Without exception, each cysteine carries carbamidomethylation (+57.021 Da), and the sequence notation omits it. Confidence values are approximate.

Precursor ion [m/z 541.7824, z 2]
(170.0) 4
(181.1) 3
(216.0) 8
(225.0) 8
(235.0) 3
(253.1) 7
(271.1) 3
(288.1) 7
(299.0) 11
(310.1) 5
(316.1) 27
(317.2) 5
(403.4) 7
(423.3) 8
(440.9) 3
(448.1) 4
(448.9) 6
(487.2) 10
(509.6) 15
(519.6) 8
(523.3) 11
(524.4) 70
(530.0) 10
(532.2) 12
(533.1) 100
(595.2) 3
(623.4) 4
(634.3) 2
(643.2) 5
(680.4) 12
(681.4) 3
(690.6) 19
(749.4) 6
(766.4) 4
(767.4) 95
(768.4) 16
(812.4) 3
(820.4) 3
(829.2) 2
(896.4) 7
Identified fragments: 181.1 -> y1 | 310.1 -> y2 | 423.3 -> y3 | 623.4 -> y5 | 680.4 -> y6 | 767.4 -> y7 | 896.4 -> y8 | 448.9 -> y8^2+ | 316.1 -> b2 | 749.4 -> y7-18 | 288.1 -> a2 | 533.1 -> precursor-18^2+ | 681.4 -> y6 isotope | 768.4 -> y7 isotope
Sequence: WESGSLLER(+6), high, 99%
Calculated mass: 1081.5500 Da
Intensity explained: 56%
Cleavages seen: 7 of 8
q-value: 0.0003
Species: Homo sapiens
Residues the ladder does not order: S5-L6

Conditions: The sample material stems from Homo sapiens. Recorded for this sample: strain: Flp-In T-REx 293; material: cells; time: 3 h induction. Digestion protease: trypsin. MS/MS acquired on LTQ Orbitrap Elite. The fragment scans are low resolution (about ±0.5 m/z).